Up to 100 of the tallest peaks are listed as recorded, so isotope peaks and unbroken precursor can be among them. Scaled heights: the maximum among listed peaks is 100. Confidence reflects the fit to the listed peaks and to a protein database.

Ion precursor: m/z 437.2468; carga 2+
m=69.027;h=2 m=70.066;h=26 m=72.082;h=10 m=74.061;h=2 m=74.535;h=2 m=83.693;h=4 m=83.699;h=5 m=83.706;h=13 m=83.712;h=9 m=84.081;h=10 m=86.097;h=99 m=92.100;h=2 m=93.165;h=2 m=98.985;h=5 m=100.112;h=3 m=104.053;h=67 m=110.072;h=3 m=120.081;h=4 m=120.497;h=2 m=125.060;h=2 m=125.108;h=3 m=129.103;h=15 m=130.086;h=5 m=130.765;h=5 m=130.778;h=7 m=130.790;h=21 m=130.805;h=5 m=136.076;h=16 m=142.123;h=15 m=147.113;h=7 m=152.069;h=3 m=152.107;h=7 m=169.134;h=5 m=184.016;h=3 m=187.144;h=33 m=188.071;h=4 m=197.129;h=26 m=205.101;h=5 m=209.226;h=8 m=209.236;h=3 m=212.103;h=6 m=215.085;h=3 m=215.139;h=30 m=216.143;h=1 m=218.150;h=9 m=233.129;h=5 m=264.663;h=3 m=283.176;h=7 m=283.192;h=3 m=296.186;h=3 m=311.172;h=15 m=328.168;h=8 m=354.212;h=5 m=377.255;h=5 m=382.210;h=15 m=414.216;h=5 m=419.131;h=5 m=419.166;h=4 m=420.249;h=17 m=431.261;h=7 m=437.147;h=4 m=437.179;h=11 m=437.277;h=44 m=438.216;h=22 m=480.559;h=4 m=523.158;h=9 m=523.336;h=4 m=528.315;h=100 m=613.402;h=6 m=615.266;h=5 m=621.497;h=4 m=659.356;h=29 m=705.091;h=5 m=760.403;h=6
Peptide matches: {"LTMPGGVAK": 0.99}
Molecular formula: C38H68N10O11S | Calculated mass: 872.4790 Da | Error: +0.1 ppm | Share of listed intensity explained: 60% | Bond coverage: 6 of 8 | Protein: SH3 domain-binding protein 2 (SH3BP2, P78314) | Order taken from the database: G5-V7
Matched peaks:
70.07: imm. P
72.08: imm. V
74.06: imm. T
84.08: imm. K-NH3
86.10: imm. L/I
104.05: imm. M
129.10: y1-H2O
130.09: y1-NH3
147.11: y1
187.14: a2
197.13: b2-H2O
212.10: internal PGG
215.14: b2
216.14: b2 M+1
218.15: y2
264.66: y6 2+
311.17: internal PGGV
328.17: b3-H2O
382.21: internal PGGVA
431.26: y5
528.32: y6
659.36: y7
760.40: y8

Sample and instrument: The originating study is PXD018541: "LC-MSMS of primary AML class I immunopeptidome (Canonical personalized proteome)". The sample was taken from Homo sapiens. Recorded for this sample: material: leukemic blasts; clinical group: acute myeloid leukemia; extract: MHC class I peptides. Sample preparation did not include digestion with a protease. The mass spectrometer used for acquisition was Q Exactive HF.